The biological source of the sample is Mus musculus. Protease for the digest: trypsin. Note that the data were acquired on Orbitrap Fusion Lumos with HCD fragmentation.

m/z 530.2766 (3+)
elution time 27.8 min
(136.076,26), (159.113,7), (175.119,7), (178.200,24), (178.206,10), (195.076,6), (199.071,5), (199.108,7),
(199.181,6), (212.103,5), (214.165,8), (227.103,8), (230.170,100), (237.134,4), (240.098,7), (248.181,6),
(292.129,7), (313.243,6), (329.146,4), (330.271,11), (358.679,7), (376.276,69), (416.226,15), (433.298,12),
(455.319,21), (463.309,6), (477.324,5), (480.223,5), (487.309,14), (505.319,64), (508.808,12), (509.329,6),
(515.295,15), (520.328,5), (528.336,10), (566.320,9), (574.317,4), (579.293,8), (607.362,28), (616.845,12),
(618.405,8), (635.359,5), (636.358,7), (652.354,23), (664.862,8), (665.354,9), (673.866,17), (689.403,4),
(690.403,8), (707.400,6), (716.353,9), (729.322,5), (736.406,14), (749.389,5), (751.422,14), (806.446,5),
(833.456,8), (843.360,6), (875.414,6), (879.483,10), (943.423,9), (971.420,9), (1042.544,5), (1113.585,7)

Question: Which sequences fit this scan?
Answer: [+42.0106]-AENTDRNQIEK[+229.1629]
Confidence: confident

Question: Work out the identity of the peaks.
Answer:
m/z 376.276: y1
m/z 505.319: y2
m/z 618.405: y3
m/z 508.808: y6 2+
m/z 566.320: y7 2+
m/z 616.845: y8 2+
m/z 673.866: y9 2+
m/z 729.322: b6
m/z 843.360: b7
m/z 971.420: b8
m/z 487.309: y2-H2O
m/z 664.862: y9-H2O 2+
m/z 665.354: y9-NH3 2+
m/z 329.146: a3
m/z 943.423: a8
m/z 230.170: whole tag

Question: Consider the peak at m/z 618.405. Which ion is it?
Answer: The signal at m/z 618.405 corresponds to y3, namely the last 3 residues (IEK), charge 1+.